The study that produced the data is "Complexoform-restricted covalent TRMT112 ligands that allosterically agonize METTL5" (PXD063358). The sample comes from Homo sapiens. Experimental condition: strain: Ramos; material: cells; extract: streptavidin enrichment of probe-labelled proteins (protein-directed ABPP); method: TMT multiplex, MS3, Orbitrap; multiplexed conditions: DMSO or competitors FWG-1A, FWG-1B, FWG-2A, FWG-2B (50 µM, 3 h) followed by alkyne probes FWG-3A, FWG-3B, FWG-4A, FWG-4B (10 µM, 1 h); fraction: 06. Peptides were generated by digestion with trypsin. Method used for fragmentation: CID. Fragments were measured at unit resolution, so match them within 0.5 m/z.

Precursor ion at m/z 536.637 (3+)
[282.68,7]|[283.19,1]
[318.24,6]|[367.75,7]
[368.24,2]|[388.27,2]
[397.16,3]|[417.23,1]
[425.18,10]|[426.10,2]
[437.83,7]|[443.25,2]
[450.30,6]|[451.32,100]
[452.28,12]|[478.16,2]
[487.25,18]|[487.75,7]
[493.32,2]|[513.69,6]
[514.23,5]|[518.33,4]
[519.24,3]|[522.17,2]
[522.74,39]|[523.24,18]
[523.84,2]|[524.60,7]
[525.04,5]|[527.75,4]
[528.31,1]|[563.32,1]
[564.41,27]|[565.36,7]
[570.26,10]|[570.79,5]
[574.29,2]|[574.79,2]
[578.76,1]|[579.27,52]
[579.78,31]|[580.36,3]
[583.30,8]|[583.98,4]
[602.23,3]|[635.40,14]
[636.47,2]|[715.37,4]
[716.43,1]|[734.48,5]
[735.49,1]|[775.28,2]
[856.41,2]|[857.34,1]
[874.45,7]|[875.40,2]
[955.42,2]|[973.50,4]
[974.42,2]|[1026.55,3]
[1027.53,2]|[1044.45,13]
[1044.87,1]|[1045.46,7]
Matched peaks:
| m/z | ion |
|---|---|
| 282.68 | y2++ |
| 318.24 | y3++ |
| 367.75 | y4++ |
| 388.27 | b7++ |
| 425.18 | b4-H2O |
| 426.10 | b4-H2O M+1 |
| 437.83 | b8++ |
| 443.25 | b4 |
| 451.32 | y1 |
| 452.28 | y1 M+1 |
| 487.25 | b9++ |
| 522.74 | b10++ |
| 564.41 | y2 |
| 565.36 | y2 M+1 |
| 570.26 | b11-H2O++ |
| 579.27 | b11++ |
| 583.30 | y8++ |
| 635.40 | y3 |
| 636.47 | y3 M+1 |
| 734.48 | y4 |
| 735.49 | y4 M+1 |
| 775.28 | b7 |
| 874.45 | b8 |
| 875.40 | b8 M+1 |
| 973.50 | b9 |
| 974.42 | b9 M+1 |
| 1044.45 | b10 |
ID: EEAISNMVVALK(tmtpro), near certain
Mods: a TMTpro tag on K12
Calculated mass: 1606.8925 Da
Matched intensity: 70%
Cleavages seen: 6 of 11
Neutral mass: 1606.889 Da